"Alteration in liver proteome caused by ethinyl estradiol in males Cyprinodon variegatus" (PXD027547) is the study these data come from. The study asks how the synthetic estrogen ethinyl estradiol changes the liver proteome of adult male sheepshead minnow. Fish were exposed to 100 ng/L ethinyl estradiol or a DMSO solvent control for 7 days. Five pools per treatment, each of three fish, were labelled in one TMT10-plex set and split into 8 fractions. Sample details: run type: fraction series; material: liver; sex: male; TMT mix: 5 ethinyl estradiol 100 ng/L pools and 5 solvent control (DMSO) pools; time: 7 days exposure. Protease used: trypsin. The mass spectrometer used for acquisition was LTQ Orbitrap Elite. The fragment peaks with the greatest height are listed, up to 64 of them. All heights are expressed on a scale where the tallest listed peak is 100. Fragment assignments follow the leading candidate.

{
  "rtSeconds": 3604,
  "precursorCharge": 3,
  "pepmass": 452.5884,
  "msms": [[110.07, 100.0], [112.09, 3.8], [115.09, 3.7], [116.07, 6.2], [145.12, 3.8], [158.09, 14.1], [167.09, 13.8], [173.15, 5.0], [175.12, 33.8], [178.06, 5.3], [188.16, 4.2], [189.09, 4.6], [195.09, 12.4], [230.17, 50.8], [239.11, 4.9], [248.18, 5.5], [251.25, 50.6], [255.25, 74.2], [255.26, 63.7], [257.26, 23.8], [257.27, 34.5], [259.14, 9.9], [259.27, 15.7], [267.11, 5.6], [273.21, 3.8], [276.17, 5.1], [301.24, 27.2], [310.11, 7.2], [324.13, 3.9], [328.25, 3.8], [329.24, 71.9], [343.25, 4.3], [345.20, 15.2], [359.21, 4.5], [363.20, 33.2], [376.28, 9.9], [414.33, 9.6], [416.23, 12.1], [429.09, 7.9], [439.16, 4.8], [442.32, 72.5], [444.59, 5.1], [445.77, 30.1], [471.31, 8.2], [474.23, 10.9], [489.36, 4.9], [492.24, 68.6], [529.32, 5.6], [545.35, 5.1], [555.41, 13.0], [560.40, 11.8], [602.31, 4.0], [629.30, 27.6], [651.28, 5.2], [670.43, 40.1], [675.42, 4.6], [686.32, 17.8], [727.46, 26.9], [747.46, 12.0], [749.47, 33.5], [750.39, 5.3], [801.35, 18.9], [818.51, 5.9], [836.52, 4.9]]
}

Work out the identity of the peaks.
175.12 (y1); 276.17 (y2); 363.20 (y3); 492.24 (y4); 629.30 (y5); 686.32 (y6); 801.35 (y7); 329.24 (b1); 442.32 (b2); 555.41 (b3); 670.43 (b4); 727.46 (b5); 158.09 (y1-NH3); 259.14 (y2-NH3); 474.23 (y4-H2O); 301.24 (a1); 414.33 (a2); 167.09 (int GH-CO); 189.09 (int ST); 195.09 (int GH); 239.11 (int HE-CO); 267.11 (int HE); 310.11 (int DGH); 324.13 (int GHE); 439.16 (int DGHE); 110.07 (Imm-H); 112.09 (Imm-R-NH3); 230.17 (tag ion)

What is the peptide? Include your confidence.
[TMT6plex]-VLIDGHESTR
Match confidence: very strong, 99%
Could also be: n/a

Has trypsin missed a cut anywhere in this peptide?
No site was missed.

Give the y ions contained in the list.
y1, y2, y3, y4, y5, y6 and y7.

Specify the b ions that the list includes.
b1, b2, b3, b4 and b5.

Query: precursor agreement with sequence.
The computed m/z is 452.5875; the error is therefore +1.9 ppm.